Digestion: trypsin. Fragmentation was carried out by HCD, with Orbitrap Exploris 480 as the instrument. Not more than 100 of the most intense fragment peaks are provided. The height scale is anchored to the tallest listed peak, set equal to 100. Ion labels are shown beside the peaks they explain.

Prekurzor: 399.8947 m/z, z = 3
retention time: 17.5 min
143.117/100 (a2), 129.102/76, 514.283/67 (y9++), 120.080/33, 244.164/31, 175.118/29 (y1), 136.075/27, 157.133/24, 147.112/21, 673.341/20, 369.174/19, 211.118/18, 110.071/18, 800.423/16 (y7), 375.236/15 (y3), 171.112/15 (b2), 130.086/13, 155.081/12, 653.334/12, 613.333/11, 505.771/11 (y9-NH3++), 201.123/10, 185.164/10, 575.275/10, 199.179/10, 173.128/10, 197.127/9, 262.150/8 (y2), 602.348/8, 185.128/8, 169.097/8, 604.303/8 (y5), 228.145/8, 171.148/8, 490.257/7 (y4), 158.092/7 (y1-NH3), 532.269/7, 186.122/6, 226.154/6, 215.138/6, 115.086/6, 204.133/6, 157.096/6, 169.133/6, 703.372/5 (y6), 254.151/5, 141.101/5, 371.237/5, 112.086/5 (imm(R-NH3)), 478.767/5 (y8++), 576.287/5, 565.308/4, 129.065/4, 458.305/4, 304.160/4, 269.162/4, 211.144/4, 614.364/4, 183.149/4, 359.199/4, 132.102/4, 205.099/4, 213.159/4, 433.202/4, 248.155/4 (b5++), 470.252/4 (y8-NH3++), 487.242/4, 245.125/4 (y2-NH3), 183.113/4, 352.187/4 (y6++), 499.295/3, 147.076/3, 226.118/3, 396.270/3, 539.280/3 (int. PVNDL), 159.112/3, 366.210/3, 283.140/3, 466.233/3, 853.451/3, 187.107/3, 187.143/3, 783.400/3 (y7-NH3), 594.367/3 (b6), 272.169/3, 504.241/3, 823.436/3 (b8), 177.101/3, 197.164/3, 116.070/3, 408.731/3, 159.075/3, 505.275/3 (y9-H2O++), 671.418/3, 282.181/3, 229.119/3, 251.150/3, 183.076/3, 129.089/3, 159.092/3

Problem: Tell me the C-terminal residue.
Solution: R, arginine.

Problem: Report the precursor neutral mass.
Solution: 1196.662 Da, obtained as 3 × (m/z − 1.00728).

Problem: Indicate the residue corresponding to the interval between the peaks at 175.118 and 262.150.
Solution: The two peaks differ by 87.032; this matches serine (S), residue mass 87.032.

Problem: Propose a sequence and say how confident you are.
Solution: GIARPVNDLSR
Estimated confidence: near certain, 99%

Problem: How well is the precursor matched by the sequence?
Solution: Referenced to the computed m/z of 399.8948, the error is -0.2 ppm.

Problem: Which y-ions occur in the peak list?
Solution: y1, y2, y3, y4, y5, y6, y7, y8 and y9.

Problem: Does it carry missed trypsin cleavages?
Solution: No site was missed.